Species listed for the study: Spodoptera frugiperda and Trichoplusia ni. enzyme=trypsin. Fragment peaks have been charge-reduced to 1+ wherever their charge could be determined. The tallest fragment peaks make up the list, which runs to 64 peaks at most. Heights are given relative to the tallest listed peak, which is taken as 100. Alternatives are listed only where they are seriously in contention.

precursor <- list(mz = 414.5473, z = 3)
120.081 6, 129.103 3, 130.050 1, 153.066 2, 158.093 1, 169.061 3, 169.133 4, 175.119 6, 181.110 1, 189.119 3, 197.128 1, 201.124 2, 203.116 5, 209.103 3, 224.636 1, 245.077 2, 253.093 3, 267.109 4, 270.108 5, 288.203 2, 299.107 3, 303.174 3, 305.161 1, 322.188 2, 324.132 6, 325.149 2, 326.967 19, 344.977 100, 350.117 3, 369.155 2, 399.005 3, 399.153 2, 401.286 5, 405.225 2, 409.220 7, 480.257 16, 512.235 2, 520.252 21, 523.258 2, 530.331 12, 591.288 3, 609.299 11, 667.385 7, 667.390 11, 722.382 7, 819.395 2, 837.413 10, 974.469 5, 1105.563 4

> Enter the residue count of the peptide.
The peptide has 11 residues.

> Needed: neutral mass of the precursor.
The calculation (m/z − 1.00728) × 3 returns 1240.620 Da.

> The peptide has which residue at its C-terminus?
Arginine, symbol R.

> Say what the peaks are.
y1: 175.119
y2: 322.188
y3: 409.220
y4: 480.257
y5: 609.299
y6: 722.382
y7: 837.413
y8: 974.469
y9++: 523.258
b2: 197.128
b4: 405.225
b4++: 203.116
b5: 520.252
y1-NH3: 158.093
y2-NH3: 305.161
y5-H2O: 591.288
y7-H2O: 819.395
a2: 169.133
internal-AHD: 324.132
imm F: 120.081

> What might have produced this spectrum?
PVAHDLEASFR (0.99)

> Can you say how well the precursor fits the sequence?
Against the calculated m/z of 414.5473, the error is 0.0 ppm.

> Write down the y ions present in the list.
y1, y2, y3, y4, y5, y6, y7, y8 and y9.

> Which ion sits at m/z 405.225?
Assignment for m/z 405.225: b4, i.e. the first 4 residues (PVAH), charge 1+.

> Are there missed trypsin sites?
None.